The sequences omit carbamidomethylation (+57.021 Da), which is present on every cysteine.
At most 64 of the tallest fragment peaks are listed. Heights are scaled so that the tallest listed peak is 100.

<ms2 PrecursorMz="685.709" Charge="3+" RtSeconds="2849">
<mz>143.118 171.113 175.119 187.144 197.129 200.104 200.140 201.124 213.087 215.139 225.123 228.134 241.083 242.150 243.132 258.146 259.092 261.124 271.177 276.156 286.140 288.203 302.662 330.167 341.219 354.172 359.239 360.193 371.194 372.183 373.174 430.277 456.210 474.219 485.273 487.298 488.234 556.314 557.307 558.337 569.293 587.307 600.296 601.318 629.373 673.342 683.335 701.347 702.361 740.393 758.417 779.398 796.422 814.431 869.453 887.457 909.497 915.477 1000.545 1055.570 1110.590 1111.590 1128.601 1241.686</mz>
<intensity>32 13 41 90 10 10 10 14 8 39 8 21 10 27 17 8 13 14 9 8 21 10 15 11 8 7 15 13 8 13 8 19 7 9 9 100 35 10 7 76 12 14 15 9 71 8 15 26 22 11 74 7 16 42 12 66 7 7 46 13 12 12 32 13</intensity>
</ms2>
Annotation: 487.30 [y5]; 187.14 [a2]; 558.34 [y6]; 758.42 [y8]; 629.37 [y7]; 887.46 [y9]; 1000.55 [y10]; 814.43 [b8]; 175.12 [y1]; 215.14 [b2]; 143.12 [internal GI-CO]; 1128.60 [y11]; 242.15 [internal IQ]; 701.35 [b7]; 228.13 [internal IN]; 430.28 [y4]; 243.13 [internal LE]; 796.42 [b8-H2O]; 359.24 [y3]; 683.34 [b7-H2O]; 587.31 [b6]; 171.11 [internal GI]; 1055.57 [b10]; 1241.69 [y12]; 259.09 [internal EE]; 1111.59 [y11-H2O isotope]; 869.45 [y9-H2O]; 1110.59 [y11-H2O]; 569.29 [b6-H2O]; 330.17 [b3]; 200.14 [internal IN-CO]; 241.08 [internal EE-H2O]; 197.13 [b2-H2O]; 288.20 [y2]; 200.10 [internal AAG]; 474.22 [b5]; 271.18 [y2-NH3]; 258.15 [internal SGI]; 371.19 [internal QLE]; 341.22 [internal INI]; 373.17 [internal LDSG]; 225.12 [internal LE-H2O]; 909.50 [b9-H2O]; 456.21 [b5-H2O]
Top candidate: TLDSGINIIQLEEAAGAAIR (prob. 0.99)
Formula: C88H151N25O31; Calculated mass: 2054.1008 Da; Intensity explained: 81%; Bonds covered: 17 of 19; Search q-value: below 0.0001; Source protein: UTP--glucose-1-phosphate uridylyltransferase (EmuJ_000843500, A0A068Y7S5); Protein's organism: Echinococcus multilocularis; Measured neutral mass: 2054.105 Da

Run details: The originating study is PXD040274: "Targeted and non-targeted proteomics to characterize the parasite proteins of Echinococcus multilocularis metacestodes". The specimen is from Echinococcus multilocularis. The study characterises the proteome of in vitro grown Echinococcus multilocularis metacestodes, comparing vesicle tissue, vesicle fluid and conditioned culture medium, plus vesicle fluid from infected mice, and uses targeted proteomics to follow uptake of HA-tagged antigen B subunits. Vesicle tissue lysed in 8 M urea, reduced, alkylated, short SDS-PAGE, lane cut into five slices, in-gel trypsin digestion; nanoLC C18 40-min gradient on Q Exactive, data-dependent top-10 label-free acquisition. Conditions of this sample: material: metacestode vesicle tissue; method: nanoLC C18, Q Exactive, data-dependent label-free. The protein sample was treated with trypsin for digestion. Fragment ions were generated by HCD.